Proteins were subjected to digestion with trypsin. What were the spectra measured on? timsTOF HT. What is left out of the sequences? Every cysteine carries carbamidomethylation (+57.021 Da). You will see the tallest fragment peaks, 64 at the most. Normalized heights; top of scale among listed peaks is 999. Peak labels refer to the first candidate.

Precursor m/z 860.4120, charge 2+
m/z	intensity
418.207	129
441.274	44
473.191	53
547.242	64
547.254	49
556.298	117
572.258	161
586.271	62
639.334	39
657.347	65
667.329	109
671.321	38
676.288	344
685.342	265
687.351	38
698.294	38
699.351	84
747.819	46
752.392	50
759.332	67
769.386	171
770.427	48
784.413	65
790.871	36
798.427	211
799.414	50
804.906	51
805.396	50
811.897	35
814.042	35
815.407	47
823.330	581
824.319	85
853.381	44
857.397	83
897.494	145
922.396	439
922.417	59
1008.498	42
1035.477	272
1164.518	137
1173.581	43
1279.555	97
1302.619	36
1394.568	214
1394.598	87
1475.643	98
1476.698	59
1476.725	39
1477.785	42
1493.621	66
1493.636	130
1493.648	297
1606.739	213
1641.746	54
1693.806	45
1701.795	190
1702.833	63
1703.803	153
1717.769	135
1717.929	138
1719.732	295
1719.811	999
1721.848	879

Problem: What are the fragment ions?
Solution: 1719.81 = p | 823.33 = y6 | 922.40 = y7 | 676.29 = y5 | 1493.65 = y12 | 1035.48 = y8 | 685.34 = b6 | 1394.57 = y11 | 1606.74 = y13 | 798.43 = b7 | 897.49 = b8 | 1164.52 = y9 | 418.21 = y3 | 556.30 = b5 | 667.33 = b6-H2O | 1475.64 = y12-H2O | 1279.56 = y10 | 759.33 = y6-CH4SO | 657.35 = a6 | 547.24 = y4 | 473.19 = int. DDEL | 770.43 = a7 | 441.27 = b4 | 1173.58 = b10 | 1302.62 = b11

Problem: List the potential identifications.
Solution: ILVDDELVM(ox)EENER
P(correct): 99%

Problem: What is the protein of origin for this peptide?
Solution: Zinc ribbon domain protein (D1631_13110, A0A3M7TI79), residues 238 to 251.

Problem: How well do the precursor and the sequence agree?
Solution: Calculated m/z 860.4089 implies an error of +3.6 ppm.